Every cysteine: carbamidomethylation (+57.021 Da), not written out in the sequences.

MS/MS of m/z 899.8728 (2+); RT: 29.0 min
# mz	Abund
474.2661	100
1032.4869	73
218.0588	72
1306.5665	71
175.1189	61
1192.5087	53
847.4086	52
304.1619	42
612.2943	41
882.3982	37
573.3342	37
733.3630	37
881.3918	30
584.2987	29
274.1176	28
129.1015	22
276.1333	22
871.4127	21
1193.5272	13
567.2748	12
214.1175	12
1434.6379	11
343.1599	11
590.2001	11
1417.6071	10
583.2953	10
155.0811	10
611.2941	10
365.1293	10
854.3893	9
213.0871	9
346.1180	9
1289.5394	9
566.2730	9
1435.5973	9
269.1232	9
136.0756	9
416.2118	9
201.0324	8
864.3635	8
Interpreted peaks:
y1 175.12
y2 304.16
y4 474.27
y5 573.33
y6 733.36
y7 847.41
y9 1032.49
y10 1192.51
y11 1306.57
b2 218.06
b3 365.13
y11-NH3 1289.54
y12-NH3 1417.61
b5-NH3 590.20
FQ internal 276.13
CGQ internal 346.12
Hits:
1. GCFQNCGQNCVGIER (confidence 99%)
Modifications: only the fixed ones
Molecular formula: C70H111N25O25S3
Calculated mass: 1797.7345 Da
Matched intensity: 64%
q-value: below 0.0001
Species: Phaeodactylum tricornutum

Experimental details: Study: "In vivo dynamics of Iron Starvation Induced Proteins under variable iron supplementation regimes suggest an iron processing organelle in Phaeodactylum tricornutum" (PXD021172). Material from Phaeodactylum tricornutum was analysed. Conditions of this sample: material: cells. Proteins were subjected to digestion with trypsin. Instrument used: Q Exactive Plus.